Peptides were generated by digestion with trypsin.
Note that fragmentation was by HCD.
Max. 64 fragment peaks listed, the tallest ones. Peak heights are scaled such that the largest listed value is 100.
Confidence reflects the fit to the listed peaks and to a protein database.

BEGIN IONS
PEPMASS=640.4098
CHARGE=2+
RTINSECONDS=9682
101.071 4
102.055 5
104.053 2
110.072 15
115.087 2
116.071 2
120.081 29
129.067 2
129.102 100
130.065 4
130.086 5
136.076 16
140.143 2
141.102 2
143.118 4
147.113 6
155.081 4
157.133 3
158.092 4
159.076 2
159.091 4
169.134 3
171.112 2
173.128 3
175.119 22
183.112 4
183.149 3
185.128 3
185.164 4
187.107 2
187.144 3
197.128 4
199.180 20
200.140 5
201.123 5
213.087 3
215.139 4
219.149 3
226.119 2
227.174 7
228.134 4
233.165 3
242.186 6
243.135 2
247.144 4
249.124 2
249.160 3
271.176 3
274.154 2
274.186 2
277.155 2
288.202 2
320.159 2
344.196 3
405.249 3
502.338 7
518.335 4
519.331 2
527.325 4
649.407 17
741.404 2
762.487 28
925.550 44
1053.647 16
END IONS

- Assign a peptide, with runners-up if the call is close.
  LLKYLFTLIR - firm

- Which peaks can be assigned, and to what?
  imm F (120.081) | imm Y (136.076) | y1-17 (158.092) | y1 (175.119) | internal TL-28 (187.144) | internal TL-18 (197.128) | a2 (199.180) | internal TL (215.139) | b2 (227.174) | internal LK (242.186) | internal FT (249.124) | internal YL-28 (249.160) | y2-17 (271.176) | internal YL (277.155) | y2 (288.202) | internal LKY (405.249) | y4 (502.338) | b4 (518.335) | y8(2+) (527.325) | y5 (649.407) | y6 (762.487) | y7 (925.550) | y8 (1053.647)

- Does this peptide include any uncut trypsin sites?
  After K3; 1 in total.

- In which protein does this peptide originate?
  Nuclear pore complex protein Nup107 (NUP107, P57740), residues 346 to 355.

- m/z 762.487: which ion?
  The identity of the m/z 762.487 peak is y6: the last 6 residues (LFTLIR), charge 1+.

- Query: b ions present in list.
  b2 and b4.